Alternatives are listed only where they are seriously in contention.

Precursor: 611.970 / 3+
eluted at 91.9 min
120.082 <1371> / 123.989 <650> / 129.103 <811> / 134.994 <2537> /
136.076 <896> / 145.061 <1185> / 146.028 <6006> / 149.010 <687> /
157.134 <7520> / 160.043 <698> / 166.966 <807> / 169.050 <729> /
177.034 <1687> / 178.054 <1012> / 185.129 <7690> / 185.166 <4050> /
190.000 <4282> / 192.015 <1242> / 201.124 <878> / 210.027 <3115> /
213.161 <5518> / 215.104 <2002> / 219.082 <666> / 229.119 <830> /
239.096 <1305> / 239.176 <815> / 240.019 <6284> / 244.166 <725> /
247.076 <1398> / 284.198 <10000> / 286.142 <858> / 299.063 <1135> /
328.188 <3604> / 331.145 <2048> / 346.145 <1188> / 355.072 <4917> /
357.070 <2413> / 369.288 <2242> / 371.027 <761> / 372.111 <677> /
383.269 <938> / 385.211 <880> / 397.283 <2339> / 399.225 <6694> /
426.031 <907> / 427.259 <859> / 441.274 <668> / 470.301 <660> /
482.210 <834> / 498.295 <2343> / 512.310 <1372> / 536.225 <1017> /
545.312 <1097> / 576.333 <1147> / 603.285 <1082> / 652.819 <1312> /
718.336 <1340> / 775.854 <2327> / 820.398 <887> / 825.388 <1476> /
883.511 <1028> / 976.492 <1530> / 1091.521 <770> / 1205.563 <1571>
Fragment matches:
y(4): 576.333
y(6): 820.398
y(8): 976.492
y(9): 1091.521
y(10): 1205.563
y(10)^2: 603.285
y(11)^2: 652.819
y(12)^2: 718.336
y(13)^2: 775.854
y(14)^2: 825.388
b(2): 185.129
b(3): 284.198
b(4): 399.225
y(1)-18: 129.103
a(2): 157.134
internal GVE: 286.142
internal LVD: 328.188
internal VDM: 346.145
Possible sequences:
1. ALVDMVNDGVEDLRC[Carbamidomethyl]K: 0.99
Modified residues: carbamidomethylation on C15
Formula: C75H128N22O27S2
Share of listed intensity explained: 39%
Bonds covered: 9 of 15
Protein: Glutathione S-transferase P (GSTP1, P09211)
Protein positions: 88-103
Organism: Homo sapiens
Measured neutral mass: 1832.888 Da
Stretches of unproven order: A1-L2, G9-V10, E11-D12, L13-K16

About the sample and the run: This sample is of Homo sapiens origin. Fragmentation was done with HCD.